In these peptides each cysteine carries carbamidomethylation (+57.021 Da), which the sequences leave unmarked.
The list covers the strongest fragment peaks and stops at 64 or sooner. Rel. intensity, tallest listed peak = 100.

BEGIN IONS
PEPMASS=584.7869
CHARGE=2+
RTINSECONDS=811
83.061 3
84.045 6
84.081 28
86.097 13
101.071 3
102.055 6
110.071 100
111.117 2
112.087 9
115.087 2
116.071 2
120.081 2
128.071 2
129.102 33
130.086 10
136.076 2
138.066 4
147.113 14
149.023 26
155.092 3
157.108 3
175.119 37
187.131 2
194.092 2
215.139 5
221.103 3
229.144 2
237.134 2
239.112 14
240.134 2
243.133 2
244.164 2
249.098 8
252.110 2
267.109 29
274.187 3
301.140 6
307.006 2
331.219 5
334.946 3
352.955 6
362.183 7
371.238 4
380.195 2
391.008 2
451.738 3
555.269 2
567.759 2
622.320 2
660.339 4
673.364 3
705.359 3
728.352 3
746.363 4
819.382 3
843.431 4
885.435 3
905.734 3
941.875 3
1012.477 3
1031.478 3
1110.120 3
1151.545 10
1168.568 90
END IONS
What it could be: {"HELEEAERR": "very strong, 99%"}
Mods: none | Formula: C47H77N17O18 | Monoisotopic mass: 1167.5632 Da | Precursor mass error: -3.4 ppm | Share of listed intensity explained: 59% | Bonds covered: 5 of 8 | Observed mass: 1167.559 Da
What each peak is:
84.045,imm E-H2O
86.097,imm L/I
102.055,imm E
110.071,imm H
112.087,imm R-NH3
157.108,y1-H2O
175.119,y1
239.112,a2
249.098,b2-H2O
267.109,b2
331.219,y2
362.183,b3-H2O
380.195,b3
451.738,y7++
660.339,y5
885.435,y7-NH3
1168.568,parent

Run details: Sampled organism(s): Schistosoma mansoni. Sample conditions: material: male posterior third (back end); time: adult, 45 days after mouse infection; sex: male. The digest was prepared with trypsin.